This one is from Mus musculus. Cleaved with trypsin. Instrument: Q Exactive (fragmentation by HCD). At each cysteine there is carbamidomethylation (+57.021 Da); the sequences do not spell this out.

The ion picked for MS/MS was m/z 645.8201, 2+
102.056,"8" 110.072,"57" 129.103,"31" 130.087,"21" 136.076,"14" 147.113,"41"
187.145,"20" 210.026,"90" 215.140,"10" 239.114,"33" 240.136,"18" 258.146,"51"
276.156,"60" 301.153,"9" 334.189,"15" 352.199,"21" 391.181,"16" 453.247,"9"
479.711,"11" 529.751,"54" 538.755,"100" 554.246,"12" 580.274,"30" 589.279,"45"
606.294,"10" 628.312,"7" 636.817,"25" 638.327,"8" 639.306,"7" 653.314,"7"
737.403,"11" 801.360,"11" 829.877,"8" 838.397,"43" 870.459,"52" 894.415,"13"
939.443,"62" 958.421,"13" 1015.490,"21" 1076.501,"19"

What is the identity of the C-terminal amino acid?
Lysine, written K.

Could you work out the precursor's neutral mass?
From (m/z − 1.00728) × 2 we get 1289.626 Da.

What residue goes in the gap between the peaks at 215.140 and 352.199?
A difference of 137.059 is observed; it matches histidine (H), residue mass 137.059.

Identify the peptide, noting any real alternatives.
ITHTGQVYDEK 0.99

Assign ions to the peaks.
147.113: y1
276.156: y2
391.181: y3
554.246: y4
653.314: y5
838.397: y7
939.443: y8
1076.501: y9
538.755: y9^2
589.279: y10^2
215.140: b2
352.199: b3
453.247: b4
638.327: b6
737.403: b7
1015.490: b9
129.103: y1-H2O
130.087: y1-NH3
258.146: y2-H2O
529.751: y9-H2O^2
580.274: y10-H2O^2
334.189: b3-H2O
187.145: a2
636.817: precursor-H2O^2
239.114: internal TH
102.056: E immonium
110.072: H immonium
136.076: Y immonium

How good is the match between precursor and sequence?
Calculated m/z: 645.8199; error: +0.4 ppm.